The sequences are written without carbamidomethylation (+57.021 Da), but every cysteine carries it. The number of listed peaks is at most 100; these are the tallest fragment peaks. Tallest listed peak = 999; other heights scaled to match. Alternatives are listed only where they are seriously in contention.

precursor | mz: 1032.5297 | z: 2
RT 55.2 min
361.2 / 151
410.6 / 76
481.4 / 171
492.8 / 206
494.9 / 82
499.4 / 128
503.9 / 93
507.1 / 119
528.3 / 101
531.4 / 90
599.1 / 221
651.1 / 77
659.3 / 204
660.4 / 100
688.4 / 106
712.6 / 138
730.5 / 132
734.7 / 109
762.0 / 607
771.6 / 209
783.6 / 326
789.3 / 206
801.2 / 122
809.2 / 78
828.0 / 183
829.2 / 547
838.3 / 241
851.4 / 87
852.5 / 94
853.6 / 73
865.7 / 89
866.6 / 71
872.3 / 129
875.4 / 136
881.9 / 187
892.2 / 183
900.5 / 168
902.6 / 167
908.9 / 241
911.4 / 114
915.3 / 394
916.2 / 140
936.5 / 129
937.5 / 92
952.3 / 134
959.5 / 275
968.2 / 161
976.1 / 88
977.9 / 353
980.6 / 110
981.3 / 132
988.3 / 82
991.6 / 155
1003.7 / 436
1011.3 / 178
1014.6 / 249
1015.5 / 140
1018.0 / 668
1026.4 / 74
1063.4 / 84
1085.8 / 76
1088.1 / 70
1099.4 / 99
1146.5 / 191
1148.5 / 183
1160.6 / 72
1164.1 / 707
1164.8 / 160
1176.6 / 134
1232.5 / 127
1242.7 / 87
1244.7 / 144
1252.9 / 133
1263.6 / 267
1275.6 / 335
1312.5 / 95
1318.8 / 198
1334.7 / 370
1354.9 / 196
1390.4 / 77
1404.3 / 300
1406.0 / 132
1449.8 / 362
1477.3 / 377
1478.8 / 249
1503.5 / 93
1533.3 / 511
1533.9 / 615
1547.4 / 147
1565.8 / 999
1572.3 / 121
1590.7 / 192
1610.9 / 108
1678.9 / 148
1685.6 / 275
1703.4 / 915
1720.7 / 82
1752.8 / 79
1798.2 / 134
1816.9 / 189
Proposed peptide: TAAAAICAAVEM(+15.99)VEEGLITK 90%
PTMs: oxidation on M12 | Mass error: +8.2 ppm | Explained intensity: 22% | Bond coverage: 13 of 19 | Observed mass: 2063.045 Da
Matched peaks: y3 at 361.2 | y5 at 531.4 | y7 at 789.3 | y11 at 1263.6 | y12 at 1334.7 | y14 at 1565.8 | y14(2+) at 783.6 | y15 at 1678.9 | y16(2+) at 875.4 | b6 at 499.4 | b7 at 659.3 | b8 at 730.5 | b9 at 801.2 | b10 at 900.5 | b12 at 1176.6 | b13 at 1275.6 | b16 at 1590.7 | b18 at 1816.9 | b17-18 at 1685.6

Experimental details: The study's record names Acetobacterium wieringae and Anaerotignum neopropionicum DSM 3847. Experimental condition: strain: Acetobacterium wieringae strain JM + Anaerotignum neopropionicum DSM 3847; material: cell pellet; treatment: carbon monoxide with 20 mM acetate; medium: basal medium with 1 mM formate, 0.1 g/L yeast extract, 20 mM acetate, CO/N2/CO2 (50:30:20) headspace; time: day 4; extract: SDS lysate, in-gel trypsin digest; fraction: gel slice 1. The peptides result from digestion with trypsin. Instrument and fragmentation method: LTQ Orbitrap, CID. Low-resolution MS/MS; allow 0.5 m/z on fragment masses.